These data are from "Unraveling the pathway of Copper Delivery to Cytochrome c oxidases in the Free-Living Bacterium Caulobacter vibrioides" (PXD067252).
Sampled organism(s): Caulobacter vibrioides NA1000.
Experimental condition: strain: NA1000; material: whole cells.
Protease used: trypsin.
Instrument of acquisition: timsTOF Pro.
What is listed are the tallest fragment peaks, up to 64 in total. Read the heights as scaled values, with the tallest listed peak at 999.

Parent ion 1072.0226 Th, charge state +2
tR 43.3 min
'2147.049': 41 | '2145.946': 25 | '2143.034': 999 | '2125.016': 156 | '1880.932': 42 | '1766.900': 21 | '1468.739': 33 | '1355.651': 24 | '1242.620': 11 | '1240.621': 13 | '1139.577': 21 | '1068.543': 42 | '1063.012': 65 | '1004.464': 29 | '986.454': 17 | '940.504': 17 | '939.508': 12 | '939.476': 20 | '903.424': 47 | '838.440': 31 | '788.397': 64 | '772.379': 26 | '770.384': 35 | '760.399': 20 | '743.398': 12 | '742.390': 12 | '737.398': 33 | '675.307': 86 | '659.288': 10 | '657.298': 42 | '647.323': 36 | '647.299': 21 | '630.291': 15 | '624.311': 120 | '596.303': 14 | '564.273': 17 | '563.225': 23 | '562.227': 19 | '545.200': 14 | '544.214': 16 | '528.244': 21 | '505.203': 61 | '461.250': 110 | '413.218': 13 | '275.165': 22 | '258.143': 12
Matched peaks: 461.250 = y3, 624.311 = y4, 737.398 = y5, 838.440 = y6, 939.508 = y7, 1068.543 = y8, 1139.577 = y9, 1240.621 = y10, 1355.651 = y11, 1468.739 = y12, 1766.900 = y15, 1880.932 = y17, 505.203 = b5, 562.227 = b6, 675.307 = b7, 788.397 = b8, 903.424 = b9, 1004.464 = b10, 258.143 = y2-NH3, 544.214 = b6-H2O, 545.200 = b6-NH3, 657.298 = b7-H2O, 770.384 = b8-H2O, 986.454 = b10-H2O, 760.399 = a8, 1063.012 = p-H2O++, 2143.034 = p
Candidate sequences: {"FDGGQGLIDTAQ[+0.9840]TTLYWQK": "confident"}
Mods: deamidation on Q12
Error: +1.7 ppm
Explained intensity: 80%
Bond coverage: 14 of 18
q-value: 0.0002
Source protein: TonB-dependent outer membrane channel HutA (hutA, A0A0H3CA06)
Species: Caulobacter vibrioides
Measured neutral mass: 2142.031 Da